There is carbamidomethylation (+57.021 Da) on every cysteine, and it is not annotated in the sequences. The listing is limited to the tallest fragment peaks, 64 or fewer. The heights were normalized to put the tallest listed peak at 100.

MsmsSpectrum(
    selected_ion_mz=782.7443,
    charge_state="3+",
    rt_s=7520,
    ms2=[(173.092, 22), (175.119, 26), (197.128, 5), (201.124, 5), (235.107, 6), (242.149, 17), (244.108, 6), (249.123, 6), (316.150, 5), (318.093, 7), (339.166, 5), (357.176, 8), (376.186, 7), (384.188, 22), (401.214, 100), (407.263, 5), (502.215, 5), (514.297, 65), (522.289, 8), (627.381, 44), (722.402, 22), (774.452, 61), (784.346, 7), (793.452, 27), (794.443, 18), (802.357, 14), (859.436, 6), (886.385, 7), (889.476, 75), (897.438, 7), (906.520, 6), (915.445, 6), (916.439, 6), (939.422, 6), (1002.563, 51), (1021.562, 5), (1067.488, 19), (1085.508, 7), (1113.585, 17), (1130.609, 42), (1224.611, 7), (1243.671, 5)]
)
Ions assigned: y1 +R (175.119); y3 +PE (401.214); y4 +L (514.297); y5 +L (627.381); y6 +F (774.452); y7 +D (889.476); y8 +L (1002.563); y9 +Q (1130.609); b2 +TA (173.092); b8 (802.357); b9 +L (915.445); y3-NH3 (384.188); y9-NH3 (1113.585); b8-H2O (784.346); b9-H2O (897.438); b11-H2O (1085.508); int. LS (201.124); int. IQ (242.149); int. QLD (357.176); int. LDF (376.186)
Top hit: TALGNDETLSTIQLDFLLPER
Match confidence: firm, 99%
Modifications: none
Chemical formula: C103H168N26O36
Precursor error: -0.2 ppm
Cleavages seen: 11 of 20
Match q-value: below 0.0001

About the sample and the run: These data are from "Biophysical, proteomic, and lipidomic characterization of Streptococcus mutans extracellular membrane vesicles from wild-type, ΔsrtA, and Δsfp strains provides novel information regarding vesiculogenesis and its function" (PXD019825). Species sampled: Streptococcus mutans serotype C. Experimental condition: material: cytoplasmic membrane; medium: Terleckyj defined medium; genotype: sfp deletion. The protease used was trypsin. Instrument: Q Exactive HF.